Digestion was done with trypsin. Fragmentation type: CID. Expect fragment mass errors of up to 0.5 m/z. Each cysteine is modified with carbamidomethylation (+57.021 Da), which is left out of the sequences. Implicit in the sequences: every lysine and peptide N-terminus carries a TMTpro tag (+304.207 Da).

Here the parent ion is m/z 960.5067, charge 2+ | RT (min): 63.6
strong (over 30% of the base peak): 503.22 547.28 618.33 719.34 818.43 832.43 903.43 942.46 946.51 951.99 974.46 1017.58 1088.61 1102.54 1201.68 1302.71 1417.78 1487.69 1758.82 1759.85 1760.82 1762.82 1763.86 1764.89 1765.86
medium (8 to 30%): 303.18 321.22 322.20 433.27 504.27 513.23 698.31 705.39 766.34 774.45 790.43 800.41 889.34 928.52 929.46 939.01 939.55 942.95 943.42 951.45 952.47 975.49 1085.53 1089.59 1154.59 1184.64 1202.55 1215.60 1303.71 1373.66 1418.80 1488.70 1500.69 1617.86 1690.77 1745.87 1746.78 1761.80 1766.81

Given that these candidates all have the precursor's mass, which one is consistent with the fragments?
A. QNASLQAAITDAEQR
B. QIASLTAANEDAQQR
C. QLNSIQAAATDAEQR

Select A (QNASLQAAITDAEQR). b and y ions with a match: 23 for A, 7 for B and 13 for C.

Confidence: almost certain
Interpreted peaks:
- 303.18: y2
- 433.27: b1
- 503.22: y4
- 504.27: y4 13C
- 547.28: b2
- 618.33: b3 or y5
- 705.39: b4
- 719.34: y6
- 790.43: a5
- 800.41: b5-H2O
- 818.43: b5
- 832.43: y7
- 903.43: y8
- 928.52: b6-H2O
- 946.51: b6
- 951.45: prec-H2O^2
- 974.46: y9
- 975.49: y9 13C
- 1017.58: b7
- 1085.53: y10-NH3
- 1088.61: b8
- 1089.59: b8 13C
- 1102.54: y10
- 1184.64: b9-NH3
- 1201.68: b9
- 1202.55: b9 13C
- 1215.60: y11
- 1302.71: y12 or b10
- 1373.66: y13
- 1417.78: b11
- 1418.80: b11 13C
- 1487.69: y14
- 1617.86: b13
- 1745.87: b14
- 1746.78: b14 13C